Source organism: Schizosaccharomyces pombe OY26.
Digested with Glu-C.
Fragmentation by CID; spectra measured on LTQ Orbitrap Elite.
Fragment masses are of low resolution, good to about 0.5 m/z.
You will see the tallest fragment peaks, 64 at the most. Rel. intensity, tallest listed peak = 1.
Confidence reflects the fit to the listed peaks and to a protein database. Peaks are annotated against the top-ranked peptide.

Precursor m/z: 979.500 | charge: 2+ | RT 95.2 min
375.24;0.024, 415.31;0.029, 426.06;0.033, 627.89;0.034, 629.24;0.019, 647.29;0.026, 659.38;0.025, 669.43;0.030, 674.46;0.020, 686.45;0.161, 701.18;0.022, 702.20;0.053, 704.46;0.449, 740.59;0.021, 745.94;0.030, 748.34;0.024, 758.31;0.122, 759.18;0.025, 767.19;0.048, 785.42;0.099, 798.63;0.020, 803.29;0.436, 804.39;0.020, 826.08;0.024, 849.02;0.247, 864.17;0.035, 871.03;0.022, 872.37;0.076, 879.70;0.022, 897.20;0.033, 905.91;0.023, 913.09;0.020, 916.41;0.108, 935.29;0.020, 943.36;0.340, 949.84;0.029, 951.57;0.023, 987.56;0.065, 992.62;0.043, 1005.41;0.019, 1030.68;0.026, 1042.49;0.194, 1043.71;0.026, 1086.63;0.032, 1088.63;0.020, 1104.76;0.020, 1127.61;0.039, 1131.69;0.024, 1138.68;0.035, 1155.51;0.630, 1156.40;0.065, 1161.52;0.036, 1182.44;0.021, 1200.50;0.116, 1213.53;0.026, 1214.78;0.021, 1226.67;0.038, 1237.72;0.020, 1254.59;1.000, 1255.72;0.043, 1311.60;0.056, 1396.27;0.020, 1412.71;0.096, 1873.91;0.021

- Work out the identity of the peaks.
  1254.59 -> b12; 1155.51 -> b11; 704.46 -> y8; 803.29 -> y9; 943.36 -> a9; 849.02 -> b17^2+; 1042.49 -> b10; 758.31 -> b7; 1200.50 -> y13; 916.41 -> y10; 785.42 -> y9-H2O; 1412.71 -> b14; 872.37 -> b8; 1156.40 -> b11 isotope; 987.56 -> y11; 1311.60 -> b13; 1255.72 -> b12 isotope; 1127.61 -> a11; 1226.67 -> a12; 426.06 -> b4-H2O; 1086.63 -> y12; 647.29 -> y7; 659.38 -> b6; 759.18 -> b7 isotope; 375.24 -> y4; 804.39 -> y9 isotope; 1237.72 -> b12-NH3; 629.24 -> y7-H2O

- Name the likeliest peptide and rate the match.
  [Acetyl]-SASRTNVNVAIVGTGNIGGE (99%)